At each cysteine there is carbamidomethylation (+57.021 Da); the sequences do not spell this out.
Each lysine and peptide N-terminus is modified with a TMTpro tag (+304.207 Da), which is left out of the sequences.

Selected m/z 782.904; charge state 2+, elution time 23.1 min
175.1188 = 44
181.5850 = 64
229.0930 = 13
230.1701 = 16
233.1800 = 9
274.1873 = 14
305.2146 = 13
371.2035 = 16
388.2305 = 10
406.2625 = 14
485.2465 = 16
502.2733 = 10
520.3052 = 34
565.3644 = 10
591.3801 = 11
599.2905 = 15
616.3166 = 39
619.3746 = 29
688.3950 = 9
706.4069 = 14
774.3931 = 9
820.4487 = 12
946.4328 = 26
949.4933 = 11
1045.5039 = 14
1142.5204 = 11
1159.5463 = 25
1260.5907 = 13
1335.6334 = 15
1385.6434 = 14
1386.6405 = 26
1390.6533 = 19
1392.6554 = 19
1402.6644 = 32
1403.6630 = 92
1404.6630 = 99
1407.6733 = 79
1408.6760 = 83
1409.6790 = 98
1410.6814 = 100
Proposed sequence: TNVSNENNNVR
Confidence in the match: secure, 99%
Mods: only the fixed ones | Molecular formula: C56[13C]7H106N20[15N]2O24 | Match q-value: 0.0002 | Species: Plasmodium falciparum
Assignments: y1 = 175.1188, y2 = 274.1873, whole tag = 305.2146, y3-NH3 = 371.2035, y3 = 388.2305, b1 = 406.2625, y4-NH3 = 485.2465, y4 = 502.2733, b2 = 520.3052, a3 = 591.3801, y5-NH3 = 599.2905, y5 = 616.3166, b3 = 619.3746, b4-H2O = 688.3950, b4 = 706.4069, prec-NH3²⁺ = 774.3931, b5 = 820.4487, y8 = 946.4328, b6 = 949.4933, y9 = 1045.5039, y10-NH3 = 1142.5204, y10 = 1159.5463

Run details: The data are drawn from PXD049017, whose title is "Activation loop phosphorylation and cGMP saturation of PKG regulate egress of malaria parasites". The sample was sourced from Plasmodium falciparum 3D7. The sample: strain: 3D7; material: schizonts; treatment: compound 2 for 2 h then washout for 15 min; extract: phosphopeptides (SMOAC TiO2 and Fe-NTA), high pH reversed-phase fraction; tmt mix: PKG-GFP control, pkg T695A and pkg T695E lines (rapamycin treated), 3 biological x 2 technical replicates; fraction: 4. The proteins had been digested by trypsin. Fragmentation by HCD; spectra measured on Orbitrap Eclipse.